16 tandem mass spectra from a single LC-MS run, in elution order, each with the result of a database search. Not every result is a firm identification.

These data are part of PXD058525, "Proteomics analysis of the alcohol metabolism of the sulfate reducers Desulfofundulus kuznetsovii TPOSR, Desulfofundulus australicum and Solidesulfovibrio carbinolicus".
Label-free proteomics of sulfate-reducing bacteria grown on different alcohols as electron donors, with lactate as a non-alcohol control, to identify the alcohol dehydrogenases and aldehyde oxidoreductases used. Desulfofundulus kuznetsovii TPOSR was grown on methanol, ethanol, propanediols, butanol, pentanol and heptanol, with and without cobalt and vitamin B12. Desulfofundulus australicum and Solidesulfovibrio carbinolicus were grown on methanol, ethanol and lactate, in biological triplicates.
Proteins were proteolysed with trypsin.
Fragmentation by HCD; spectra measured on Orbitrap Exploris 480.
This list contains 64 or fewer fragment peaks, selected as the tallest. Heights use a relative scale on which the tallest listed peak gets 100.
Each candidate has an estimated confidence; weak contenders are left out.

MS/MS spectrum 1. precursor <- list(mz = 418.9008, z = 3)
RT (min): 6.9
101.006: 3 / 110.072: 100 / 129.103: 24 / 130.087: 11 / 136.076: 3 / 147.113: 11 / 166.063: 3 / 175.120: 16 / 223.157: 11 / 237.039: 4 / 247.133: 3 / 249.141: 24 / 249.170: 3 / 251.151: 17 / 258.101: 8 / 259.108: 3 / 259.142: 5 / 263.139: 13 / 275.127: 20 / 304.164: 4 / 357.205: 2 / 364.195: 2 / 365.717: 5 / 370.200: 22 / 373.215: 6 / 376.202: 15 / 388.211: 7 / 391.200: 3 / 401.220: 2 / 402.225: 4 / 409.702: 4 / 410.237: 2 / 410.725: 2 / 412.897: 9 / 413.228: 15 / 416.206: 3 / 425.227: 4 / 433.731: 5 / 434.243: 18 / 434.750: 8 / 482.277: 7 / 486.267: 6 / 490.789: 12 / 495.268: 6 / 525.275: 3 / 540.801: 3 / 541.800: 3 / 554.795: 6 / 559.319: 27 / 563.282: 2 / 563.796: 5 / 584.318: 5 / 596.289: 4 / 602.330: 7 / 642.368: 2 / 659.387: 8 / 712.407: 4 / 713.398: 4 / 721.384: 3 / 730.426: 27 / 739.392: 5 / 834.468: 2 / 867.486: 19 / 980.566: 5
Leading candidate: HHLHANRIEK
P(correct): 99%
Bond coverage: 7 of 9 | Neutral mass: 1253.681 Da
Ions assigned:
110.072,imm. H
129.103,y1-18
130.087,y1-17
147.113,y1
223.157,internal HL-28
247.133,a2
251.151,internal HL
263.139,b4^2+
275.127,b2
357.205,y6-17^2+
365.717,y6^2+
370.200,b3-18
373.215,y9^3+
388.211,b3
412.897,precursor-18^3+
413.228,precursor-17^3+
433.731,b7^2+
434.243,y7^2+
482.277,y8-17^2+
490.789,y8^2+
525.275,b4
554.795,b9^2+
559.319,y9^2+
642.368,y5-17
659.387,y5
713.398,y6-17
730.426,y6
867.486,y7
980.566,y8

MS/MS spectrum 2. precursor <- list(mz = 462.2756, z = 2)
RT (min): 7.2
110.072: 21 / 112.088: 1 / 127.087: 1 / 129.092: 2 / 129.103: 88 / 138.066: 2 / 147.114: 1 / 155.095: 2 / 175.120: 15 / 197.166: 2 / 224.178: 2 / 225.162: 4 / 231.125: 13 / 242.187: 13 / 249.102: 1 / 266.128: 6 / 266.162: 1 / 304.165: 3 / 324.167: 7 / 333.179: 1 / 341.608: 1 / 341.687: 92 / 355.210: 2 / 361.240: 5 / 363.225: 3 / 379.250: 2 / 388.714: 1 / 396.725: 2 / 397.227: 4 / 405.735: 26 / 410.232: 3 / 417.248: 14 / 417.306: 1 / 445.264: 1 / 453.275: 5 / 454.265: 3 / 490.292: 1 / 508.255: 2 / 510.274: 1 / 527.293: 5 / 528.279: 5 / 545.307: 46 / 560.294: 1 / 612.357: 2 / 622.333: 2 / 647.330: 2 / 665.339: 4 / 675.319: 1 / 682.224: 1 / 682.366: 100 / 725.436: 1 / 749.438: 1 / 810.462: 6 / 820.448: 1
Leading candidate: LKHQLER
P(correct): 99%
Bond coverage: 6 of 6 | Neutral mass: 922.537 Da
Ions assigned:
110.072,imm. H
112.088,imm. R-17
175.120,y1
224.178,b2-18
225.162,b2-17
242.187,b2
266.128,internal HQ
266.162,internal KH
304.165,y2
341.687,y5^2+
361.240,b3-18
379.250,b3
396.725,y6-18^2+
405.735,y6^2+
417.248,y3
453.275,precursor-18^2+
508.255,internal HQLE
527.293,y4-18
528.279,y4-17
545.307,y4
665.339,y5-17
682.366,y5
749.438,b6
810.462,y6

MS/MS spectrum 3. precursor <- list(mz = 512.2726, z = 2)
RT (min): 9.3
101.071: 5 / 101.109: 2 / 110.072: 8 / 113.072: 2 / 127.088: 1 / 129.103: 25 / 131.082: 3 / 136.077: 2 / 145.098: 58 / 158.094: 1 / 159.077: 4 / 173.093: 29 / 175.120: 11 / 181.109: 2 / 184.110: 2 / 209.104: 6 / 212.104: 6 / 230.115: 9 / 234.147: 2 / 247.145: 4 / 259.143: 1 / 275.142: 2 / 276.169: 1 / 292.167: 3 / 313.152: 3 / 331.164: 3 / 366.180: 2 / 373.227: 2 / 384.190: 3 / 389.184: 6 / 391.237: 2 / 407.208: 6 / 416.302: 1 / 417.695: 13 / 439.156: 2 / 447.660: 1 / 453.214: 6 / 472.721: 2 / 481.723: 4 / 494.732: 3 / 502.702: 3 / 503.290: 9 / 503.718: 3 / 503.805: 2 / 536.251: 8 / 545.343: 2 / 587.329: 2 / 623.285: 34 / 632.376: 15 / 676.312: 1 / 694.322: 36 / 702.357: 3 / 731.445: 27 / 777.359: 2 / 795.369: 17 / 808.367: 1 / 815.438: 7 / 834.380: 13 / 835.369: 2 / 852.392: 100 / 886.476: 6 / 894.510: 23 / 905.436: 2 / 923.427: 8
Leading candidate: HALDVQGQR
P(correct): 90%
Bond coverage: 5 of 8 | Neutral mass: 1022.531 Da
Ions assigned:
101.071,imm. Q
110.072,imm. H
158.094,y1-17
175.120,y1
181.109,a2
209.104,b2
587.329,y5
702.357,y6
815.438,y7
886.476,y8
Likely interfering peptide: KYVSELKR, 2+, precursor 511.81. Ions: b2 292.167, b3 391.237, y3 416.302, y4 545.343, y5 632.376, y6 731.445, y7 894.510

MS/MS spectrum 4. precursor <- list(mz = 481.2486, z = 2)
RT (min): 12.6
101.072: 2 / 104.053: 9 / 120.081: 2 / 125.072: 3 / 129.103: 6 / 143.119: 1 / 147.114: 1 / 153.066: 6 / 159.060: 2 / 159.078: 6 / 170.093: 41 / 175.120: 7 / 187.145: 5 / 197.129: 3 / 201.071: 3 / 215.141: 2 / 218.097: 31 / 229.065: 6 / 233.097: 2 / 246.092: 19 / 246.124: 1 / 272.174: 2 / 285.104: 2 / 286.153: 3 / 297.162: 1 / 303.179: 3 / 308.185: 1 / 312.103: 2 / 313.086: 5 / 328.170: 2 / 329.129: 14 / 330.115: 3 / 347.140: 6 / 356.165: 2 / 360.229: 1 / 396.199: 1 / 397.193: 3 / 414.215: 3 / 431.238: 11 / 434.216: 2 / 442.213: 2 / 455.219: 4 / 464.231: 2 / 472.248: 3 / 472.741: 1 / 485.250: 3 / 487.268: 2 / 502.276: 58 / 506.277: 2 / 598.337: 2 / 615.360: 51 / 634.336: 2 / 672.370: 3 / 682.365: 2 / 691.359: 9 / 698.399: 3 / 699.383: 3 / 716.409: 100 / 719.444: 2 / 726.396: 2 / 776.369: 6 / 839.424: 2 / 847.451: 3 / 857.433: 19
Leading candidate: NMTIAQQR
P(correct): 99%
Bond coverage: 7 of 7 | Neutral mass: 960.483 Da
Ions assigned:
101.072,imm. Q
104.053,imm. M
175.120,y1
187.145,internal TI-28
197.129,internal TI-18
215.141,internal TI
218.097,a2
229.065,b2-17
233.097,internal MT
246.092,b2
286.153,y2-17
303.179,y2
308.185,y5^2+
329.129,b3-18
330.115,b3-17
347.140,b3
414.215,y3-17
431.238,y3
442.213,b4-18
472.248,precursor-18^2+
472.741,precursor-17^2+
485.250,y4-17
502.276,y4
598.337,y5-17
615.360,y5
698.399,y6-18
699.383,y6-17
716.409,y6
847.451,y7

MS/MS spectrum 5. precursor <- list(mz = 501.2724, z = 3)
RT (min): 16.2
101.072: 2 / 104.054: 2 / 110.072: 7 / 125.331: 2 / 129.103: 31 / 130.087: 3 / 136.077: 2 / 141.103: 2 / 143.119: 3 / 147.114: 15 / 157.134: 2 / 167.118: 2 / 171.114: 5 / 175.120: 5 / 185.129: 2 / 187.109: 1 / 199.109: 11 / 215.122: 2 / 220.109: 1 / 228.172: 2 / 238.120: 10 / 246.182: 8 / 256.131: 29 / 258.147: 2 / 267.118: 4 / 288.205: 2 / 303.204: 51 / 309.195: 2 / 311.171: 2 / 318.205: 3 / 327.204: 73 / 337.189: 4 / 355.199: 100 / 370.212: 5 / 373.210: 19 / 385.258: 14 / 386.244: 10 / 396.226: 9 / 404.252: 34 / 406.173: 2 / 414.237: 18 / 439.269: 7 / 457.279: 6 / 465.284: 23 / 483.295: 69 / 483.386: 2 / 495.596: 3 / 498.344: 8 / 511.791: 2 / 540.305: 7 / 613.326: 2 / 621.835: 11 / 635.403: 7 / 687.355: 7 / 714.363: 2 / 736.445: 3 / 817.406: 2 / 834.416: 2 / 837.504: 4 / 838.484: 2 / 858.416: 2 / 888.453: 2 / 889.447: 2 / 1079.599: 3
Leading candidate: KMYGGQTTHLPLR
P(correct): 90%
Bond coverage: 11 of 12 | Neutral mass: 1500.795 Da
Ions assigned:
101.072,imm. Q
104.054,imm. M
110.072,imm. H
136.077,imm. Y
175.120,y1
288.205,y2
318.205,y5^2+
385.258,y3
495.596,precursor-17^3+
498.344,y4
511.791,y9^2+
540.305,y10^2+
613.326,y11-17^2+
621.835,y11^2+
635.403,y5
687.355,y12^2+
736.445,y6
837.504,y7
1079.599,y10

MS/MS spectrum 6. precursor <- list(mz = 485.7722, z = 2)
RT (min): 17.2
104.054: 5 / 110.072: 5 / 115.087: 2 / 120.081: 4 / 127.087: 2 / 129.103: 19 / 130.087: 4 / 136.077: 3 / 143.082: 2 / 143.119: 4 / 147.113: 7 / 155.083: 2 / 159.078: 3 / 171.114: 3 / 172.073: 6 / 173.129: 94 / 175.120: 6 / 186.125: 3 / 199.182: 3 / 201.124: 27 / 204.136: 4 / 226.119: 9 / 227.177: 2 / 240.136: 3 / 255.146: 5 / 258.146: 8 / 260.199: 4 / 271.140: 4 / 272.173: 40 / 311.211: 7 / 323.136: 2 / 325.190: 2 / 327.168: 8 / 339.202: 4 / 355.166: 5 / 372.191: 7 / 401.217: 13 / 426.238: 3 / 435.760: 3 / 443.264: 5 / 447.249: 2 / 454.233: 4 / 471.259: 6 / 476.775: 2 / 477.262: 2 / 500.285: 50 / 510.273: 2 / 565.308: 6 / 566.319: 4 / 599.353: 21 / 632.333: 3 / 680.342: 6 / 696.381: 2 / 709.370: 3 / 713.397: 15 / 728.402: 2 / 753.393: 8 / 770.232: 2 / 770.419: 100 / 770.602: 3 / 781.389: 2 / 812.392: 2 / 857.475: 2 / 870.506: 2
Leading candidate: SLGNVVEPR
P(correct): 99%
Bond coverage: 7 of 8 | Neutral mass: 969.530 Da
Ions assigned:
143.119,internal LG-28
171.114,internal LG
172.073,internal GN
173.129,a2
175.120,y1
201.124,b2
240.136,b3-18
255.146,y2-17
258.146,b3
271.140,internal GNV
272.173,y2
355.166,b4-17
372.191,b4
401.217,y3
443.264,a5
454.233,b5-17
471.259,b5
477.262,precursor-17^2+
500.285,y4
599.353,y5
713.397,y6
753.393,y7-17
770.419,y7

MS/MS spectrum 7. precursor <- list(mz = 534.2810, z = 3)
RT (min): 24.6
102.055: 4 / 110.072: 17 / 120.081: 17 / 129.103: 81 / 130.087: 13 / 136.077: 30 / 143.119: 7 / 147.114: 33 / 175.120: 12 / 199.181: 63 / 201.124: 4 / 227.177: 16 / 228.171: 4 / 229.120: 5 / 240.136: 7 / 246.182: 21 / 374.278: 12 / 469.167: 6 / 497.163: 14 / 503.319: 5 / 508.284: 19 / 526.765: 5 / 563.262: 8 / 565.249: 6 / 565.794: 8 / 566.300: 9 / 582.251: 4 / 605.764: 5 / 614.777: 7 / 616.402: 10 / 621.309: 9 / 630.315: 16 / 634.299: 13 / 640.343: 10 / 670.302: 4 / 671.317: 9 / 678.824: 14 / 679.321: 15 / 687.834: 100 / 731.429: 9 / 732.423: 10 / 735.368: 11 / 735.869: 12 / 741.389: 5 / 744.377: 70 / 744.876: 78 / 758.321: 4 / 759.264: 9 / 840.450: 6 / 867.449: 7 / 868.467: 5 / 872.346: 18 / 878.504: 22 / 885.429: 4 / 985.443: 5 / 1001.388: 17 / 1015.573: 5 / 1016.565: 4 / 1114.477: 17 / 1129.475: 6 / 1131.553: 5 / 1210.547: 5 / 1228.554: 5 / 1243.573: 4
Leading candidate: ILDEDHFDLEKVK
P(correct): 99%
Bond coverage: 12 of 12 | Neutral mass: 1599.821 Da
Ions assigned:
102.055,imm. E
110.072,imm. H
120.081,imm. F
129.103,y1-18
130.087,y1-17
147.114,y1
199.181,a2
201.124,internal LD-28
227.177,b2
228.171,y2-18
229.120,internal LD
246.182,y2
374.278,y3
497.163,internal DEDH
503.319,y4
508.284,y8^2+
565.794,y9^2+
566.300,y9^2+ isotope
616.402,y5
621.309,y10-18^2+
630.315,y10^2+
678.824,y11-18^2+
679.321,y11-17^2+
687.834,y11^2+
731.429,y6
735.368,y12-18^2+
735.869,y12-17^2+
744.377,y12^2+
744.876,y12^2+ isotope
878.504,y7
985.443,b8
1015.573,y8

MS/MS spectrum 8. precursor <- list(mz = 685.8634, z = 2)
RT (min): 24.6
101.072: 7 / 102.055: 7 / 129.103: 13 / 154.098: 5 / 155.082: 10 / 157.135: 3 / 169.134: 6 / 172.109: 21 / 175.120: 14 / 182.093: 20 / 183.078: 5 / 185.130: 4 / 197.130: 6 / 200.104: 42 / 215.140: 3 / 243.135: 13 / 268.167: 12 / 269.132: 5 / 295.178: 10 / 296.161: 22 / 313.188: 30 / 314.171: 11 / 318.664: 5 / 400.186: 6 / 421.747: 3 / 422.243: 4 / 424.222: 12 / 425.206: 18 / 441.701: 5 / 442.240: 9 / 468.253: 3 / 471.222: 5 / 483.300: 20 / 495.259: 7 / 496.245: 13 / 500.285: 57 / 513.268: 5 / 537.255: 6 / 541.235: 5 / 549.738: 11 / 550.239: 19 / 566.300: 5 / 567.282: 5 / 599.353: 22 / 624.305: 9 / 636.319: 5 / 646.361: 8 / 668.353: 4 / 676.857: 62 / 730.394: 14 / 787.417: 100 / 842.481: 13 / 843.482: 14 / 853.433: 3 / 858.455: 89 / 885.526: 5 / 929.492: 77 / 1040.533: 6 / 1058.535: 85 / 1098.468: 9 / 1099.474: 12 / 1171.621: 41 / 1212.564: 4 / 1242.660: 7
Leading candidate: QAIEAAGMVPVER
P(correct): 99%
Bond coverage: 10 of 12 | Neutral mass: 1369.712 Da
Ions assigned:
101.072,a1
102.055,imm. E
157.135,internal AI-28
169.134,internal VP-28
172.109,a2
175.120,y1
182.093,b2-18
183.078,b2-17
185.130,internal AI
197.130,internal VP
200.104,b2
215.140,internal IE-28
243.135,internal IE
295.178,b3-18
296.161,b3-17
313.188,b3
314.171,internal AIE
424.222,b4-18
425.206,b4-17
495.259,b5-18
496.245,b5-17
500.285,y4
513.268,b5
566.300,b6-18
567.282,b6-17
599.353,y5
624.305,b7-17
676.857,precursor-18^2+
730.394,y6
787.417,y7
853.433,b9-18
858.455,y8
929.492,y9
1040.533,y10-18
1058.535,y10
1171.621,y11
1242.660,y12
Likely interfering peptide: RQHDVMDTDLPVYPPAAK, 3+, precursor 685.02. Ions: b4 537.255, y6 646.361, y8 842.481, b9 1098.468

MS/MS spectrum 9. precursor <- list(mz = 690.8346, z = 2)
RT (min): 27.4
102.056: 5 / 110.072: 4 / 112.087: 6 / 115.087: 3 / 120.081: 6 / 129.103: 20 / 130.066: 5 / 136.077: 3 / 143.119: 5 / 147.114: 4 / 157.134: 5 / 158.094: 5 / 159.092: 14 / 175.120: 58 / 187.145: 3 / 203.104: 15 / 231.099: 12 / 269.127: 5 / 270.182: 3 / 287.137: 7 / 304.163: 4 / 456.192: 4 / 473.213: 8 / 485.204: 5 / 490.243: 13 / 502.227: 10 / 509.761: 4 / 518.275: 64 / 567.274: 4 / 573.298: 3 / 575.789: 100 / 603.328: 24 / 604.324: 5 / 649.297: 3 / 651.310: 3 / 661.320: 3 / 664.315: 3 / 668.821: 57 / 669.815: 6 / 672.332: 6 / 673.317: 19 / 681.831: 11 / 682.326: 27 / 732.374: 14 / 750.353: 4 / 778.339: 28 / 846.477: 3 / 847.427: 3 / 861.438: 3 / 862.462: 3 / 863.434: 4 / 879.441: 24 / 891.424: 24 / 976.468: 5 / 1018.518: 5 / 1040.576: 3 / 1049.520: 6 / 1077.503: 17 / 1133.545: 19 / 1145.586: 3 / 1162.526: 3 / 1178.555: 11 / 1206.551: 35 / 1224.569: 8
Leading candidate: TEDRFEIWER
P(correct): 99%
Bond coverage: 8 of 9 | Neutral mass: 1379.655 Da
Ions assigned:
102.056,imm. E
112.087,imm. R-17
120.081,imm. F
158.094,y1-17
159.092,imm. W
175.120,y1
203.104,a2
231.099,b2
287.137,y2-17
304.163,y2
473.213,y3-17
485.204,b4-17
490.243,y3
502.227,b4
509.761,y7-17^2+
518.275,y7^2+
567.274,y8-17^2+
575.789,y8^2+
603.328,y4
649.297,b5
681.831,precursor-18^2+
682.326,precursor-17^2+
732.374,y5
778.339,b6
863.434,a7
879.441,y6
891.424,b7
1018.518,y7-17
1077.503,b8
1133.545,y8-17
1178.555,a9
1206.551,b9

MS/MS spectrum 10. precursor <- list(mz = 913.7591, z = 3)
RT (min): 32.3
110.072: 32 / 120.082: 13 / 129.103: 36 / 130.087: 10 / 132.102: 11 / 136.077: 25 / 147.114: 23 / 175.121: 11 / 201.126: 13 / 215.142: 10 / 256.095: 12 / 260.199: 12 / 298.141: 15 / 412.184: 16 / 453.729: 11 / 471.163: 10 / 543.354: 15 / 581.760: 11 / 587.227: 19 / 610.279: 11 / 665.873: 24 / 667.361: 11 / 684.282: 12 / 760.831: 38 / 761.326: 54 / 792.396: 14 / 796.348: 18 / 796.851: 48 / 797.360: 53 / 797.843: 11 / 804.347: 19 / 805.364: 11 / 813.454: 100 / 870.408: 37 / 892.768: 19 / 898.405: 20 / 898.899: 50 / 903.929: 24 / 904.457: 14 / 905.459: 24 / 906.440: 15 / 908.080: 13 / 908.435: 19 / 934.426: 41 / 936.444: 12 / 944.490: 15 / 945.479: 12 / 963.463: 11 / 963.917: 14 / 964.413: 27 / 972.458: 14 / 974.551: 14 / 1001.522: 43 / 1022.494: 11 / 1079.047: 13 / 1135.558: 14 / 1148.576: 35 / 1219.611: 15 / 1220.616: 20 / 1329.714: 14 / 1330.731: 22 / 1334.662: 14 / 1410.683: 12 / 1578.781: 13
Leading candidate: M[+15.9949]EGHNVLHPMGWDAFGMPAENAAIK
P(correct): 99%
Bond coverage: 14 of 24 | Neutral mass: 2738.255 Da
Ions assigned:
110.072,imm. H
120.082,imm. F
129.103,y1-18
130.087,y1-17
147.114,y1
260.199,y2
298.141,internal PAE
412.184,internal PAEN
471.163,b4
581.760,b10^2+
610.279,b11^2+
684.282,b6
760.831,b13^2+
761.326,b13^2+ isotope
796.348,b14^2+
797.360,b7
813.454,y8
898.405,b16^2+
908.080,precursor-17^3+
934.426,b8
944.490,y9
963.463,y18-17^2+
963.917,b17^2+
964.413,b17^2+ isotope
1001.522,y10
1148.576,y11
1219.611,y12
1220.616,y12 isotope
1334.662,y13

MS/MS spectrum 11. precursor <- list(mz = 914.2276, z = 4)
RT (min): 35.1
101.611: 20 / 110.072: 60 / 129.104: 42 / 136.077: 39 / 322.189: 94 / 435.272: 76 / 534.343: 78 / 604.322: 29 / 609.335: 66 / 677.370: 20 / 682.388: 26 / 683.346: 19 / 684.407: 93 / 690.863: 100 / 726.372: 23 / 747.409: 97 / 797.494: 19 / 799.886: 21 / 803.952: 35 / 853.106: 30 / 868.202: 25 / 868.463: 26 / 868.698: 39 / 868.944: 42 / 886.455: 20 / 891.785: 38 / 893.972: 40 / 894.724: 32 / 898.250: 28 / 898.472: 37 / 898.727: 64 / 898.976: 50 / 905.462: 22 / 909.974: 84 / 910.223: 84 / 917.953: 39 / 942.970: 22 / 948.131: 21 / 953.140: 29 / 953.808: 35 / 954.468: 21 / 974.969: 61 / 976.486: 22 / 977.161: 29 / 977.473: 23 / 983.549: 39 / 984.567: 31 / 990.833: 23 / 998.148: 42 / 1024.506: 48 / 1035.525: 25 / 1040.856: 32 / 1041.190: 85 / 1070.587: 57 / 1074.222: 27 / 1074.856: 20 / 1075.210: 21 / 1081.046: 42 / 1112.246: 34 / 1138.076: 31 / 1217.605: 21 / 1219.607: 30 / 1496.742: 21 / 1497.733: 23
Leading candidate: LAHLVKPEDVDYLIVNHVEM[+15.9949]DHSGELPELVAR
P(correct): 99%
Bond coverage: 17 of 31 | Neutral mass: 3652.881 Da
Ions assigned:
110.072,imm. H
136.077,imm. Y
322.189,b3
435.272,b4
534.343,b5
604.322,y11^2+
609.335,b11^2+
683.346,y18^3+
684.407,y6
690.863,b12^2+
747.409,b13^2+
797.494,y7
799.886,y14^2+
803.952,b14^2+
868.202,y30^4+
909.974,precursor-17^4+
910.223,precursor-17^4+ isotope
917.953,y16^2+
942.970,y17-64^2+
953.140,b25^3+
974.969,y17^2+
983.549,y9
990.833,b26^3+
998.148,y26^3+
1024.506,y18^2+
1040.856,y27^3+
1041.190,y27^3+ isotope
1070.587,y10
1081.046,y19^2+
1496.742,y26^2+

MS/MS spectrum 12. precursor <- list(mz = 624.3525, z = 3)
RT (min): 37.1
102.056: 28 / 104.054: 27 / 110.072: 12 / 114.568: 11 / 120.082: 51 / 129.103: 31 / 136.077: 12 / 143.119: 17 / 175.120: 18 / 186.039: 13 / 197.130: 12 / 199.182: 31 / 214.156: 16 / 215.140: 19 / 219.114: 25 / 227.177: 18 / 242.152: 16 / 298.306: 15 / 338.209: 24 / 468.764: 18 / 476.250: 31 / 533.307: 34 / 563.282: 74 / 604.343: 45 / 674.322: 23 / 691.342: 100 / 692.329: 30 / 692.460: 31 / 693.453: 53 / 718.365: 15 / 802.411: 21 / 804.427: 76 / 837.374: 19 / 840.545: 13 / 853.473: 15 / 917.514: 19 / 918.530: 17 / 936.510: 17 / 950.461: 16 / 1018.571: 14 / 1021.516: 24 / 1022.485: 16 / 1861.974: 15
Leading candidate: QLLALGGEATLLQSTAER
P(correct): 90%
Bond coverage: 7 of 17 | Neutral mass: 1870.036 Da
Ions assigned:
102.056,imm. E
175.120,y1
214.156,a2
242.152,b2
338.209,b3-17
476.250,y4
563.282,y5
674.322,y6-17
691.342,y6
804.427,y7
917.514,y8

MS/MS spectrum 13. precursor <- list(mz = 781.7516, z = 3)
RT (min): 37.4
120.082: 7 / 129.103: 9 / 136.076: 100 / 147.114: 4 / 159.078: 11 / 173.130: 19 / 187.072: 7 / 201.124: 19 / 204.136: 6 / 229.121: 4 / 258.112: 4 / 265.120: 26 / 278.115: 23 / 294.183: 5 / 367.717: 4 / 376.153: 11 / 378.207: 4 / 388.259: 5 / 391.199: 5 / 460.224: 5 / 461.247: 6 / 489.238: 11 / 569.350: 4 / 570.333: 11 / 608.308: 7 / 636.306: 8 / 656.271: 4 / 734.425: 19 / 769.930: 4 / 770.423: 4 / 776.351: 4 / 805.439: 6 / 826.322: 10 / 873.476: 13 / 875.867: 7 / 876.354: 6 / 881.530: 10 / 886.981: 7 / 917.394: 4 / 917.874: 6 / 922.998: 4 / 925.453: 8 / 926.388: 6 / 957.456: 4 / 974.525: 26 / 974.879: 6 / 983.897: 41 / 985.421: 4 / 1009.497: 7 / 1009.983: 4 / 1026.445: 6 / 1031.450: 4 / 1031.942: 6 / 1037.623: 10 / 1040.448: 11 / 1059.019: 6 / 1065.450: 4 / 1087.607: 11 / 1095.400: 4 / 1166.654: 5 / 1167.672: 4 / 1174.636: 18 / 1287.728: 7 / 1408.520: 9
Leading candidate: SLLDAAYASGDLEGVALQAHTIK
P(correct): 90%
Bond coverage: 9 of 22 | Neutral mass: 2342.233 Da
Ions assigned:
129.103,y1-18
136.076,imm. Y
147.114,y1
173.130,a2
201.124,b2
258.112,internal DAA
569.350,y5
769.930,y15^2+
805.439,y16^2+
881.530,y8
886.981,y17^2+
1037.623,y10
1166.654,y11

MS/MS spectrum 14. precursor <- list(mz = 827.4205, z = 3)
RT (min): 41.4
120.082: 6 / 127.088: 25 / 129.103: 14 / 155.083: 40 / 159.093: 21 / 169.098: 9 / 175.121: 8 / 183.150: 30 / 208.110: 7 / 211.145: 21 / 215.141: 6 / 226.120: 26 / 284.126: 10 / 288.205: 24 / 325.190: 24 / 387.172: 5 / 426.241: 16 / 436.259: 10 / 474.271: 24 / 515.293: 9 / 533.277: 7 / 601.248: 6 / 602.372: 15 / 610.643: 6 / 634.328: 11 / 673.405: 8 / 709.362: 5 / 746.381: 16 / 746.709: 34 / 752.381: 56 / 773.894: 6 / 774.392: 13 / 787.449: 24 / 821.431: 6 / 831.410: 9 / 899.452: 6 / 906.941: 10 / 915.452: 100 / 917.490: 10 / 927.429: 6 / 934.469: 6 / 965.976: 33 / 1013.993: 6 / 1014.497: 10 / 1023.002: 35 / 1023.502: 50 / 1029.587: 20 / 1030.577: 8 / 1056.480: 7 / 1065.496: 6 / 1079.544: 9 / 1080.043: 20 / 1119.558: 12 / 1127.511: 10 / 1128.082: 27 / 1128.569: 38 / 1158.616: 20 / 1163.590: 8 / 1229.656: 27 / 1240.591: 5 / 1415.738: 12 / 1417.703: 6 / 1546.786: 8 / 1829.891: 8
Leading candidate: GPAPLNTPADMWAELENAKGEIR
P(correct): 99%
Bond coverage: 18 of 22 | Neutral mass: 2479.240 Da
Ions assigned:
127.088,a2
155.083,b2
159.093,imm. W
169.098,internal PA
175.121,y1
183.150,internal PL-28
208.110,b3-18
211.145,internal PL
226.120,b3
284.126,internal PAD
288.205,y2
325.190,internal PLN
387.172,internal WAE
426.241,internal PLNT
436.259,b5
474.271,y4
515.293,y9^2+
533.277,b6-17
601.248,internal PADMW
602.372,y5
634.328,b7-17
673.405,y6
752.381,y20^3+
773.894,y13^2+
787.449,y7
831.410,y14^2+
906.941,y16-17^2+
915.452,y16^2+
934.469,b10
965.976,y17^2+
1013.993,y18-18^2+
1014.497,y18-17^2+
1023.002,y18^2+
1023.502,b20-18^2+
1029.587,y9
1079.544,y19^2+
1080.043,y19^2+ isotope
1119.558,y20-17^2+
1128.082,y20^2+
1158.616,y10
1163.590,y21^2+
1229.656,y11
1415.738,y12
1546.786,y13
1829.891,y16

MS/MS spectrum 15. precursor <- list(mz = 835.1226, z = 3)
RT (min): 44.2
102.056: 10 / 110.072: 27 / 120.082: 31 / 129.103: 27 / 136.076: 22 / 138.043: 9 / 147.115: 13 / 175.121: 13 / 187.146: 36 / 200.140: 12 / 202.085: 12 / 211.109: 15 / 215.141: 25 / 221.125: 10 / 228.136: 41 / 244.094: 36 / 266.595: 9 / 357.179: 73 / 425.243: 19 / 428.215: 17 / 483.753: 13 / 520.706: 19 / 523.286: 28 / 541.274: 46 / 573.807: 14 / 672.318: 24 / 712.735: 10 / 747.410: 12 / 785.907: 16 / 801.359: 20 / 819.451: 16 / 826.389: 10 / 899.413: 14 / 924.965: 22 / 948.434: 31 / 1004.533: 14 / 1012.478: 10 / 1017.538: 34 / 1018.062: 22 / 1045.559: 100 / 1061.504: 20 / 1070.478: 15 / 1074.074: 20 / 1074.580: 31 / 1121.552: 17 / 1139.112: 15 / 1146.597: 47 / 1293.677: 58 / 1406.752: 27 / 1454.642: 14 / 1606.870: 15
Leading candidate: INEIAENISLLFTPENTESLKK
P(correct): 90%
Bond coverage: 10 of 21 | Neutral mass: 2502.346 Da
Ions assigned:
102.056,imm. E
120.082,imm. F
129.103,y1-18
147.115,y1
200.140,a2
211.109,b2-17
228.136,b2
244.094,internal NE
357.179,b3
428.215,internal NEIA
523.286,y9^2+
573.807,y10^2+
819.451,y7
1017.538,y18^2+
1045.559,y9
1074.074,y19^2+
1074.580,y19^2+ isotope
1146.597,y10
1293.677,y11
1406.752,y12
1606.870,y14

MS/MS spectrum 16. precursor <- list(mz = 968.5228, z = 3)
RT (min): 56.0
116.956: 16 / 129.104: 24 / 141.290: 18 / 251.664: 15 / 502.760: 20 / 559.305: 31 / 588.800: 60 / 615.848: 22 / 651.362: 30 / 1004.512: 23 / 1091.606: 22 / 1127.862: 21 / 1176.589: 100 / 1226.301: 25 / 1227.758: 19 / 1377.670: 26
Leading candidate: VHEPEAVLELLAIIEAPPLEYDTVSR
P(correct): 60%
Neutral mass: 2902.547 Da
Ions assigned:
502.760,b9^2+
559.305,b10^2+
588.800,y10^2+
615.848,b11^2+
651.362,b12^2+
1004.512,b9
1176.589,y10